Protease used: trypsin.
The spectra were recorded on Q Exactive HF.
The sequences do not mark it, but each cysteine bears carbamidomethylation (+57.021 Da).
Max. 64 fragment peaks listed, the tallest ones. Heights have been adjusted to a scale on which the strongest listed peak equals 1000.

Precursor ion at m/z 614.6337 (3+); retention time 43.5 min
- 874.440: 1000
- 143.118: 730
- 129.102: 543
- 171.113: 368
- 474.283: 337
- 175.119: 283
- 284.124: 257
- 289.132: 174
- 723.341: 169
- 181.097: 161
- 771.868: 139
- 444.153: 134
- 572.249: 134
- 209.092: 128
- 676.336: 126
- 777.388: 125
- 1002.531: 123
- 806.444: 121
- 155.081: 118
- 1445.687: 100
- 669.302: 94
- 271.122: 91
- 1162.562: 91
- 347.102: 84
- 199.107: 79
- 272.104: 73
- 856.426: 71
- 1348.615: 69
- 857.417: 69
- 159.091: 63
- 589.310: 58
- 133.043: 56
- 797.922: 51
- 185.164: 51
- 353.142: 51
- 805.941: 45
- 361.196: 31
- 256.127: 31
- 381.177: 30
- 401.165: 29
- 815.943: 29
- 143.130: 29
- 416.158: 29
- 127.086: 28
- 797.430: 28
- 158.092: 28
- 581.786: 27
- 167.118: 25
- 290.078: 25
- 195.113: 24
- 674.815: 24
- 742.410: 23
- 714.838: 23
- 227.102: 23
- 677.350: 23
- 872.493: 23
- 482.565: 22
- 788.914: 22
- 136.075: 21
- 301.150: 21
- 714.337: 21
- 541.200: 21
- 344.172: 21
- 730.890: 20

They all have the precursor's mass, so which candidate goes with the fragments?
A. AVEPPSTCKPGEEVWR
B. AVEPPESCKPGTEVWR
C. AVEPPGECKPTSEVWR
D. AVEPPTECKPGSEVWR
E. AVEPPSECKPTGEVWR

Option C: AVEPPGECKPTSEVWR.

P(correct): 99%
Peak identities: y7 = 874.440 | a2 = 143.118 | b2 = 171.113 | y1 = 175.119 | internal PGE = 284.124 | internal CK = 289.132 | y12++ = 723.341 | internal PT-H2O = 181.097 | y13++ = 771.868 | internal PGEC = 444.153 | internal PGECK = 572.249 | internal EP-H2O = 209.092 | y5 = 676.336 | y6 = 777.388 | y8 = 1002.531 | internal PG = 155.081 | y12 = 1445.687 | internal PPGECK = 669.302 | y9 = 1162.562 | internal GEC = 347.102 | internal PT = 199.107 | y7-H2O = 856.426 | y11 = 1348.615 | y7-NH3 = 857.417 | imm. W = 159.091 | y4 = 589.310 | imm. C(cam) = 133.043 | y2 = 361.196 | internal EPPG = 381.177 | internal PG-CO = 127.086 | y1-NH3 = 158.092 | y9++ = 581.786 | internal PP-CO = 167.118 | internal EC = 290.078 | internal PP = 195.113 | y11++ = 674.815 | y12-NH3++ = 714.838 | internal EP = 227.102 | y12-H2O++ = 714.337 | y2-NH3 = 344.172